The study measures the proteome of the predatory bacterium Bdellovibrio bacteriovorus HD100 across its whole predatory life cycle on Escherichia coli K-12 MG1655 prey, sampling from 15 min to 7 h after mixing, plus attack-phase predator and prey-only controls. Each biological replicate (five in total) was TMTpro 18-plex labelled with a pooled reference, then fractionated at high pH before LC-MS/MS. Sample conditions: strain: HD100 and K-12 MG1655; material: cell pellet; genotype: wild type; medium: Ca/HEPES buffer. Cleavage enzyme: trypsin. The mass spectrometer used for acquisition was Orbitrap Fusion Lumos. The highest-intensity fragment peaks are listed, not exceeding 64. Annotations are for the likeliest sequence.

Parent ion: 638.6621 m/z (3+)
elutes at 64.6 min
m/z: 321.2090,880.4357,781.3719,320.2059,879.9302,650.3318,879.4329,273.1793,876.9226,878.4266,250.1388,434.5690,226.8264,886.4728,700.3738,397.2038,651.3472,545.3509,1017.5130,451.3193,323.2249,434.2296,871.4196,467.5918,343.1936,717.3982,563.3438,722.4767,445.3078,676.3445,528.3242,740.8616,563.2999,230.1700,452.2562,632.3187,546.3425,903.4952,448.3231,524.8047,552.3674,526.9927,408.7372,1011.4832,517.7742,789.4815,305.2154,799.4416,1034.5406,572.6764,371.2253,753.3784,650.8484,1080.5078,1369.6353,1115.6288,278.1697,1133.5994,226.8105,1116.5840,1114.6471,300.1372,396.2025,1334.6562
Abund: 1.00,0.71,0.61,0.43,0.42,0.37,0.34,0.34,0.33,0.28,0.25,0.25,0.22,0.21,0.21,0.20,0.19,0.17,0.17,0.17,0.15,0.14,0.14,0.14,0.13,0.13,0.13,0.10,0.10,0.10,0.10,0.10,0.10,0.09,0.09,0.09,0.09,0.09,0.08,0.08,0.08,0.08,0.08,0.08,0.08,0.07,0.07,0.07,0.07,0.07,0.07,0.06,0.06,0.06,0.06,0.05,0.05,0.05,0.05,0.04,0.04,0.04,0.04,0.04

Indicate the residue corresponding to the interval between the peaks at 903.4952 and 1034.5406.
A residue mass of 131.0405, that of methionine (M), matches the observed gap of 131.0454.

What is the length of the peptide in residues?
Peptide length = 14 residues.

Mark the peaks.
545.3509 -> y4, 273.1793 -> y4++, 717.3982 -> y6 +GD, 408.7372 -> y7++ +V, 903.4952 -> y8 +S, 452.2562 -> y8++, 1034.5406 -> y9 +M, 517.7742 -> y9++, 1133.5994 -> y10 +V, 676.3445 -> y12++ +SM, 740.8616 -> y13++ +E, 563.2999 -> b2 +[+304.2071]-EE, 650.3318 -> b3 +S, 781.3719 -> b4 +M, 880.4357 -> b5 +V, 1011.4832 -> b6 +M, 1369.6353 -> b10, 528.3242 -> y4-NH3, 700.3738 -> y6-NH3, 799.4416 -> y7-NH3, 886.4728 -> y8-NH3, 1017.5130 -> y9-NH3, 1116.5840 -> y10-NH3, 1334.6562 -> y12-NH3, 632.3187 -> b3-H2O, 1080.5078 -> b7-H2O, 753.3784 -> a4, 305.2154 -> intact tag

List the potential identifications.
#1 [+304.2071]-EESMVMSVGDTLRR 0.99

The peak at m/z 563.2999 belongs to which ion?
That peak, m/z 563.2999, is b2: the first 2 residues (EE), charge 1+.